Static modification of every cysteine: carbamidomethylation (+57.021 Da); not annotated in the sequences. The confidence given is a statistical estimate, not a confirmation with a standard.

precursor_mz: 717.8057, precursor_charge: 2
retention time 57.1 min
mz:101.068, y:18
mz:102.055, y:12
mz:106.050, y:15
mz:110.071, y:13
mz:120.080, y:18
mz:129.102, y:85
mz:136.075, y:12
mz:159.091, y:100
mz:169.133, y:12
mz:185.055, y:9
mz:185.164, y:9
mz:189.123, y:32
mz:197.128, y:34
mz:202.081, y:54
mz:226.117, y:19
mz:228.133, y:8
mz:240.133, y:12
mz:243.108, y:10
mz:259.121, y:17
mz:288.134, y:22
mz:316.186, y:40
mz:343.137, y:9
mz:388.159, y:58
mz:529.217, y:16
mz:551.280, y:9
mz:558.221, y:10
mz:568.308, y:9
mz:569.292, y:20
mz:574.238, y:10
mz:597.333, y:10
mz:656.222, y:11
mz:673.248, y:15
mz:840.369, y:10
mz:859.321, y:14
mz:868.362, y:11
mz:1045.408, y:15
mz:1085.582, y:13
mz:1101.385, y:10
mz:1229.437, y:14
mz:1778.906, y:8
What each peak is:
| m/z | ion |
|---|---|
| 189.12 | y2+ +VA |
| 202.08 | b2+ +SN |
| 388.16 | b3+ +W |
| 574.24 | b4+ +W |
| 185.06 | b2-NH3+ |
| 1101.39 | b9-NH3+ |
| 1229.44 | b10-NH3+ |
| 159.09 | imm. W |
ID: SNWWDNNSNQVA (90%)
Modified residues: none; Formula: C61H83N19O22; Theoretical neutral mass: 1433.5960 Da; Error: +0.6 ppm; Share of listed intensity explained: 35%; Cleavages seen: 4 of 11; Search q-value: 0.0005; Observed mass: 1433.597 Da; Order not shown by the fragments: S1-N2, D5-Q10, V11-A12

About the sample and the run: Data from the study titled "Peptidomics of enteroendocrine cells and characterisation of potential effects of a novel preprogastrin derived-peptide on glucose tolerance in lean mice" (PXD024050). The sample material stems from Mus musculus. Sample preparation did not include digestion with a protease. The mass spectrometer used for acquisition was Q Exactive.